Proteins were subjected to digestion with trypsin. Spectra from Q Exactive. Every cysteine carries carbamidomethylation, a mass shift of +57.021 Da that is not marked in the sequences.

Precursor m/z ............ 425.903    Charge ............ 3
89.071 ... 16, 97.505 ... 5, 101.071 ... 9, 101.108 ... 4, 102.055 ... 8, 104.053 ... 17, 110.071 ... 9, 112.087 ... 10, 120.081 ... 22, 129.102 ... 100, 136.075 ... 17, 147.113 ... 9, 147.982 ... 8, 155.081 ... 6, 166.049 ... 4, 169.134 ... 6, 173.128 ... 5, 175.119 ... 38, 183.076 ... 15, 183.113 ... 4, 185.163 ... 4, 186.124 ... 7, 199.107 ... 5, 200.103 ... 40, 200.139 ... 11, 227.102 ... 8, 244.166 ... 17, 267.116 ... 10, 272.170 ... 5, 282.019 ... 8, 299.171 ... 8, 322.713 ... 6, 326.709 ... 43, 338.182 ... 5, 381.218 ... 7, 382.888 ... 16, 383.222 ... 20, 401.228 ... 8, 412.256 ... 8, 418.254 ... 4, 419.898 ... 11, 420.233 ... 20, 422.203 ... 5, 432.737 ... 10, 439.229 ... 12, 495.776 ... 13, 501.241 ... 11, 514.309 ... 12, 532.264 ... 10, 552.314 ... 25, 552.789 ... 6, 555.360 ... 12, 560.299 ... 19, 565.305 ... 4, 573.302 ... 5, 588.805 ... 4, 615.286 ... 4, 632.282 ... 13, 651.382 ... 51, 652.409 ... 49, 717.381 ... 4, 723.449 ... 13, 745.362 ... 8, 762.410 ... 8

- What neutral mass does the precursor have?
  Multiplying (m/z − 1.00728) by 3 gives a neutral mass of 1274.687 Da.

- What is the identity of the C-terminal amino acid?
  It is arginine (R).

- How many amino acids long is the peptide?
  The peptide has 10 residues.

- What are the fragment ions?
  101.071 [Q immonium] | 102.055 [a1] | 104.053 [M immonium] | 112.087 [R-NH3 immonium] | 175.119 [y1] | 322.713 [y5²⁺] | 382.888 [y9³⁺] | 383.222 [y9³⁺+i] | 401.228 [y3-NH3] | 418.254 [y3] | 419.898 [p-H2O³⁺] | 495.776 [y8²⁺] | 501.241 [b4] | 514.309 [y4-NH3] | 632.282 [b5] | 745.362 [b6]

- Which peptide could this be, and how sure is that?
  ERSQMLLSRR
How sure: very strong
Could also be: none close